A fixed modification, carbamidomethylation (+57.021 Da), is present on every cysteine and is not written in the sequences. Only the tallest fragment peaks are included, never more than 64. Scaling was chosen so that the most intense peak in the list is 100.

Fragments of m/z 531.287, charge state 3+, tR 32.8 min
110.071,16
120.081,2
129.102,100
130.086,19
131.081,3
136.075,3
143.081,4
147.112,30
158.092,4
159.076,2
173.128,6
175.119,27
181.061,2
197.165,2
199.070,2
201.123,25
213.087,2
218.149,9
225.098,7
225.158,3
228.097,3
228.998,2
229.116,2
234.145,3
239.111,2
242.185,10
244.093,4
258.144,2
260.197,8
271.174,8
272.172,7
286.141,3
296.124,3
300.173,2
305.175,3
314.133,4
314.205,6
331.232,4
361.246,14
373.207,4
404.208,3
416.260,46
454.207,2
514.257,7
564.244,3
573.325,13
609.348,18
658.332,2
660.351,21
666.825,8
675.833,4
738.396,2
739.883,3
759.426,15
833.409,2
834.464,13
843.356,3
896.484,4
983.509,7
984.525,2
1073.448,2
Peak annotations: 129.10: y1-H2O | 147.11: y1 | 660.35: y6 | 130.09: y1-NH3 | 110.07: imm H | 759.43: y7 | 361.25: y3 | 573.33: y5 | 242.19: b2 | 260.20: y2 | 666.83: b12 2+ | 983.51: y9 | 896.48: y8 | 675.83: y12 2+ | 314.13: internal-PDT | 305.18: b5 2+ | 739.88: y13 2+ | 296.12: internal-PDT-H2O | 225.16: b2-NH3
Proposed peptide: LKETHSHVSPDTIK (0.99)
PTMs: none; Formula: C69H114N20O23; Calculated mass: 1590.8366 Da; Explained intensity: 52%; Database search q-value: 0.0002; Source protein: RAS guanyl-releasing protein 2 (Rasgrp2, Q9QUG9); Position in protein: 258-271; Neutral mass: 1590.839 Da; Order not shown by the fragments: E3-H5, P10-D11

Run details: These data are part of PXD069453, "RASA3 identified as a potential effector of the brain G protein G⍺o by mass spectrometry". The biological source of the sample is Mus musculus. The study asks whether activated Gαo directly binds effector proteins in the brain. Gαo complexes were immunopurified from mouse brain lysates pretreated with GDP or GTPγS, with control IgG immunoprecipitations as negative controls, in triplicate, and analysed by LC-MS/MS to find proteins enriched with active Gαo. Sample conditions: material: whole brain lysate immunoprecipitate; treatment: anti-Gαo IP, GDP; dose: 100 µM nucleotide; extract: gel plug in-gel tryptic digest. Proteins were proteolysed with trypsin. Instrument = Q Exactive Plus.